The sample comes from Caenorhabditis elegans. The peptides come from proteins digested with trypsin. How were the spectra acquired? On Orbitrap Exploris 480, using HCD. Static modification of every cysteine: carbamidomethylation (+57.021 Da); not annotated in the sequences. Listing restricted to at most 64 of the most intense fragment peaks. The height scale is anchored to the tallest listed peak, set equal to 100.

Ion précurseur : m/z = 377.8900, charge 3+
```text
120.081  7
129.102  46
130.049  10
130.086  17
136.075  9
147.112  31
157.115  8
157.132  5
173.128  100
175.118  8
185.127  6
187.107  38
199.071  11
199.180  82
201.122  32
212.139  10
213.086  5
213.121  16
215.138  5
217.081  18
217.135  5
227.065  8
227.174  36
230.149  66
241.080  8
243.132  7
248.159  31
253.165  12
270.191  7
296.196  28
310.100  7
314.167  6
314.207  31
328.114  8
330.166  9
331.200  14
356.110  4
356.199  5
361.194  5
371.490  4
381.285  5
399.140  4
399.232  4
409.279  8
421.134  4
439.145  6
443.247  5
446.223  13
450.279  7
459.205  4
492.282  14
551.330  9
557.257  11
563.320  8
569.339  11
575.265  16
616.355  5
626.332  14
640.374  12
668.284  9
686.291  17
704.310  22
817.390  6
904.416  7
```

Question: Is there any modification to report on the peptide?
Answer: Nope.

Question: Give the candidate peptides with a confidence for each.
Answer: LRPTTALMTK, 0.99

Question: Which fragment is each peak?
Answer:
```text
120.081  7 ?
129.102  46 y(1)-H2O
130.049  10 ?
130.086  17 y(1)-NH3
136.075  9 ?
147.112  31 y(1)
157.115  8 ?
157.132  5 ?
173.128  100 ?
175.118  8 b(3)-H2O^2
185.127  6 ?
187.107  38 ?
199.071  11 ?
199.180  82 ?
201.122  32 ?
212.139  10 ?
213.086  5 ?
213.121  16 ?
215.138  5 ?
217.081  18 ?
217.135  5 ?
227.065  8 ?
227.174  36 ?
230.149  66 y(2)-H2O
241.080  8 ?
243.132  7 ?
248.159  31 y(2)
253.165  12 b(2)-NH3
270.191  7 b(2)
296.196  28 ?
310.100  7 ?
314.167  6 ?
314.207  31 ?
328.114  8 ?
330.166  9 ?
331.200  14 ?
356.110  4 ?
356.199  5 ?
361.194  5 ?
371.490  4 ?
381.285  5 ?
399.140  4 ?
399.232  4 ?
409.279  8 ?
421.134  4 ?
439.145  6 ?
443.247  5 ?
446.223  13 ?
450.279  7 b(4)-H2O
459.205  4 ?
492.282  14 y(4)
551.330  9 b(5)-H2O
557.257  11 ?
563.320  8 y(5)
569.339  11 b(5)
575.265  16 ?
616.355  5 ?
626.332  14 ?
640.374  12 b(6)
668.284  9 ?
686.291  17 ?
704.310  22 ?
817.390  6 ?
904.416  7 ?
```

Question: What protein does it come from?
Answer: Hydroxysteroid dehydrogenase-like protein 2 (dhs-6, Q09979), residues 383 to 392.